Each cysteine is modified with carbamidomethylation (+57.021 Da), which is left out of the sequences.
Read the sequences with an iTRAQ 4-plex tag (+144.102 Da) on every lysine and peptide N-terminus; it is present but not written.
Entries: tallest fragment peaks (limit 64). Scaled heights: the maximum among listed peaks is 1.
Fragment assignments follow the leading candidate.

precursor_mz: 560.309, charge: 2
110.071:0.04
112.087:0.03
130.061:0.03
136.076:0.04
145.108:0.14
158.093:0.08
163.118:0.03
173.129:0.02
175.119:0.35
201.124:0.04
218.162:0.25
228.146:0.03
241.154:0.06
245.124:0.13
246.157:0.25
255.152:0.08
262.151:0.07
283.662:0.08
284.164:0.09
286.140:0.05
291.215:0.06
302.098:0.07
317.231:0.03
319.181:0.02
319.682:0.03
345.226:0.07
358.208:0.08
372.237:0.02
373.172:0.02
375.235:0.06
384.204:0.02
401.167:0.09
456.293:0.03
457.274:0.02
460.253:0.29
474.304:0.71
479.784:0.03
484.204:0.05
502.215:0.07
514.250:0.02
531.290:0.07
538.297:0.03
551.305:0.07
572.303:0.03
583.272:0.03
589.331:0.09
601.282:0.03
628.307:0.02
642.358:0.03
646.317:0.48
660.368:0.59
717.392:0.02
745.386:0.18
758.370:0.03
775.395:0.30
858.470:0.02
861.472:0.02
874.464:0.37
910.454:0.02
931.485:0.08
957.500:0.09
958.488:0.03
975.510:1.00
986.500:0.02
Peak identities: y1+ 175.12 | y2+ 262.15 | y3+ 375.24 | y4+ 474.30 | y5+ 589.33 | y6+ 660.37 | y7+ 775.40 | y8+ 874.46 | b1+ 246.16 | b2+ 345.23 | b3+ 460.25 | b4+ 531.29 | b5+ 646.32 | b6+ 745.39 | b7+ 858.47 | y1-NH3+ 158.09 | y2-NH3+ 245.12 | y3-NH3+ 358.21 | y4-H2O+ 456.29 | y4-NH3+ 457.27 | y5-NH3+ 572.30 | y6-H2O+ 642.36 | y7-NH3+ 758.37 | b5-H2O+ 628.31 | a1+ 218.16 | a2+ 317.23 | a6+ 717.39 | prec-H2O++ 551.31 | internal-LS-CO 173.13 | internal-LS 201.12 | internal-VDA 286.14 | internal-DAD 302.10 | internal-VDAD 401.17 | imm. R-NH3 112.09 | tag ion 145.11
Best hit: TVDADVLSR 99%
Modified residues: only the fixed ones
Matched intensity: 70%
Cleavages seen: 8 of 8
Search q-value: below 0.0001
Species: Mus musculus
Order not fixed by the main ion series: none

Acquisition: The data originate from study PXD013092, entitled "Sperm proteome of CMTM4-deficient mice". Taxonomy: Mus musculus. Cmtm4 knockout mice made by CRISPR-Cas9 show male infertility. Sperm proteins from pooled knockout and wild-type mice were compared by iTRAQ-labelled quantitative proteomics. The sample: material: sperm; itraq mix: Cmtm4 knockout and wild type. Proteolysis: trypsin. Run on Q Exactive.